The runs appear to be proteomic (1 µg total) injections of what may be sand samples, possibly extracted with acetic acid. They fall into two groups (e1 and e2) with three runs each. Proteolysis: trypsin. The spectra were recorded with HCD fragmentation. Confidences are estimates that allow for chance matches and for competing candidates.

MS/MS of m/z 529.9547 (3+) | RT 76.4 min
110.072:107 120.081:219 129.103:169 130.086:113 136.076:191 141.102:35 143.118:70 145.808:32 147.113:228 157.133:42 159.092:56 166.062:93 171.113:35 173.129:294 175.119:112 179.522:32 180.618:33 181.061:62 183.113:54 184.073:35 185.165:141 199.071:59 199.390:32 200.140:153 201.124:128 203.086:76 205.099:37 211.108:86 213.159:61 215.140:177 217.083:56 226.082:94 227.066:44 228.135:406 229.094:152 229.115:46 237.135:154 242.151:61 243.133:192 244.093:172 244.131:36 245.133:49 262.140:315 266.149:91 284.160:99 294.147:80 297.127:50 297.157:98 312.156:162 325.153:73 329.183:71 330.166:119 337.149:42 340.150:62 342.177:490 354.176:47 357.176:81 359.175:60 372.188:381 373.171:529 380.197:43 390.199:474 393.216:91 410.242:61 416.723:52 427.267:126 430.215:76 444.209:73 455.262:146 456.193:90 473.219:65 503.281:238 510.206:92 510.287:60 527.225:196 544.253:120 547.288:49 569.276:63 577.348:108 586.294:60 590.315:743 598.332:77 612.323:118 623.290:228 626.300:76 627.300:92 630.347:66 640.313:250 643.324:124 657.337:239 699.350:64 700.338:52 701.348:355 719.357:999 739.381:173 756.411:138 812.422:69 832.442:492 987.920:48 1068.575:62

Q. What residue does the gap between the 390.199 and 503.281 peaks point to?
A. The gap equals 113.082 and corresponds to leucine or isoleucine (L/I), which has a residue mass of 113.084.

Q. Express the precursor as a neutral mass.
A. The m/z less the proton mass (1.00728), all multiplied by 3, is 1586.842 Da.

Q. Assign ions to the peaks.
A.
y1 +K	147.113
y2 +D	262.140
y3 +Q	390.199
y4 +I	503.281
y5 +S	590.315
y6 +E	719.357
y7 +I	832.442
y7^2+	416.723
b2 +LN	228.135
b3 +N	342.177
b4 +I	455.262
b6 +MA	657.337
b7 +V	756.411
y1-18	129.103
y1-17	130.086
y2-18	244.131
y3-18	372.188
y3-17	373.171
y6-18	701.348
b2-17	211.108
b3-17	325.153
b5-17	569.276
b6-17	640.313
b7-17	739.381
a2	200.140
a4	427.267
internal AV-28	143.118
internal AV	171.113
internal SI-28	173.129
internal SI-18	183.113
internal VI-28	185.165
internal ES-18	199.071
internal SI	201.124
internal MA	203.086
internal VI	213.159
internal IE-28	215.140
internal ES	217.083
internal NN	229.094
internal IQ	242.151
internal IE	243.133
internal QD	244.093
internal IM	245.133
internal IES-18	312.156
internal SIQ	329.183
internal IES	330.166
internal IQD	357.176
internal NIM	359.175
internal NIMA	430.215
internal SIQD	444.209
internal NNIM	473.219

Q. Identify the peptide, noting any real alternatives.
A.
#1 LNNIMAVIESIQDK | 99%